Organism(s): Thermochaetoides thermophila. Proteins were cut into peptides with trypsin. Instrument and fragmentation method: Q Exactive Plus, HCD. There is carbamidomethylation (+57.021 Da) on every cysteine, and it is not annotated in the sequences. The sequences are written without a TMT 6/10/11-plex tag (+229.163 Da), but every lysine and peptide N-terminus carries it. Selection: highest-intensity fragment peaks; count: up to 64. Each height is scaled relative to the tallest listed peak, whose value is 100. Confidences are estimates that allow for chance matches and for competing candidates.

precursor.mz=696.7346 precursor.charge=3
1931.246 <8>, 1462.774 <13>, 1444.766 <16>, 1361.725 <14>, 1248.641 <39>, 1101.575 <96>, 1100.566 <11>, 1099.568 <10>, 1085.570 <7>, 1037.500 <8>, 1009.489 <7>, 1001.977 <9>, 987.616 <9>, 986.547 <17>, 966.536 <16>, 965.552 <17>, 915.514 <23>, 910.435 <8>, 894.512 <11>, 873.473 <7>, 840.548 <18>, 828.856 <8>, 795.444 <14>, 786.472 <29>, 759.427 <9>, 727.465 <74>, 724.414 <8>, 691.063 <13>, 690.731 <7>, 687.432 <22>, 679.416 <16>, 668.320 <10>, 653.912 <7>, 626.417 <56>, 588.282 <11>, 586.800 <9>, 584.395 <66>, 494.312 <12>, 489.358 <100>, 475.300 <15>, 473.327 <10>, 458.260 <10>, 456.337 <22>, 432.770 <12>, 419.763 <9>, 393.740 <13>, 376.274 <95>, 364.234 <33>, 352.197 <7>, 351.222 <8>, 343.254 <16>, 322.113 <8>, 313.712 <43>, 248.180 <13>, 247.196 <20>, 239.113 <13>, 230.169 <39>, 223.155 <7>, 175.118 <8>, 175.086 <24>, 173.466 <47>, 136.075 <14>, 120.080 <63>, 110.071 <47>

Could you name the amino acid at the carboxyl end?
Lysine [K].

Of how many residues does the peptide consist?
13 amino acid residues.

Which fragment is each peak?
376.27 y1 +K | 489.36 y2 +L | 626.42 y3 +H | 313.71 y3++ | 727.47 y4 +T | 364.23 y4++ | 840.55 y5 +L | 987.62 y6 +F | 494.31 y6++ | 873.47 y12++ | 343.25 b1 +I | 456.34 b2 +L | 584.40 b3 +Q | 786.47 b4 +W(+15.99) | 915.51 b5 +E | 986.55 b6 +A | 1101.58 b7 +D | 1248.64 b8 +F | 1361.73 b9 +L | 1462.77 b10 +T | 1444.77 b10-H2O | 690.73 prec-H2O+++ | 691.06 prec-NH3+++ | 239.11 int. TH | 352.20 int. LTH | 110.07 immonium H | 120.08 immonium F | 230.17 intact tag

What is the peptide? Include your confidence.
ILQW(+15.99)EADFLTHLK
Confidence in the match: 0.90

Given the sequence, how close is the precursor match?
Using the theoretical m/z of 696.7346, one obtains an error of -0.1 ppm.

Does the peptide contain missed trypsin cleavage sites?
None.